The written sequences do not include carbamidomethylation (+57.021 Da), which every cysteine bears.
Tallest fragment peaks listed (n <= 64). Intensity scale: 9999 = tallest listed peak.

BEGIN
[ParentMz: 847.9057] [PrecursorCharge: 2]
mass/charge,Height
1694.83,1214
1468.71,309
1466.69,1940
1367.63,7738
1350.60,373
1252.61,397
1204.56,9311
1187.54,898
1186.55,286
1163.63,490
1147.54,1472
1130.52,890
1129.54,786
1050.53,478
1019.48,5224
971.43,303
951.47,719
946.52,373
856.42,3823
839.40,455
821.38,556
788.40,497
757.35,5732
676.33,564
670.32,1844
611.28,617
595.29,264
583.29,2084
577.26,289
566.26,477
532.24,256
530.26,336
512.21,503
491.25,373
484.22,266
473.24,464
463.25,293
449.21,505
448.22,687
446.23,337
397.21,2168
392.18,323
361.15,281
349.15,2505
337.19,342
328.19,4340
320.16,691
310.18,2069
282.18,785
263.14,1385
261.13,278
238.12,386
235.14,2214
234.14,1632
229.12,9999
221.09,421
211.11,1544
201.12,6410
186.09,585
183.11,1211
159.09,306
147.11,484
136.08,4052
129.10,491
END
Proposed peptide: EVVYGQYVSSWYSK
ID confidence: 0.99
Competing matches: nothing close
Theoretical neutral mass: 1693.7988 Da
Share of listed intensity explained: 89%
Residues the ladder does not order: E1-V2
Fragment assignments:
147.11	y1 +K
234.14	y2 +S
397.21	y3 +Y
583.29	y4 +W
670.32	y5 +S
757.35	y6 +S
856.42	y7 +V
1019.48	y8 +Y
1147.54	y9 +Q
1204.56	y10 +G
1367.63	y11 +Y
1466.69	y12 +V
229.12	b2 +EV
328.19	b3 +V
491.25	b4 +Y
676.33	b6 +GQ
839.40	b7 +Y
129.10	y1-H2O
566.26	y4-NH3
1129.54	y9-H2O
1130.52	y9-NH3
1186.55	y10-H2O
1187.54	y10-NH3
1350.60	y11-NH3
211.11	b2-H2O
310.18	b3-H2O
473.24	b4-H2O
530.26	b5-H2O
821.38	b7-H2O
201.12	a2
463.25	a4
186.09	int GQ
221.09	int YG
235.14	int VY-CO
263.14	int VY
349.15	int YGQ
361.15	int SSW
448.22	int VYGQ
512.21	int YGQY
136.08	Y immonium
159.09	W immonium

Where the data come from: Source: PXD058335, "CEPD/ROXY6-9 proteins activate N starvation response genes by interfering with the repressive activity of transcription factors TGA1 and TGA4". Sample from Arabidopsis thaliana. Protein cleavage by trypsin. Acquired on Q Exactive HF. Charge deconvolution was applied to those fragments whose charge was readable.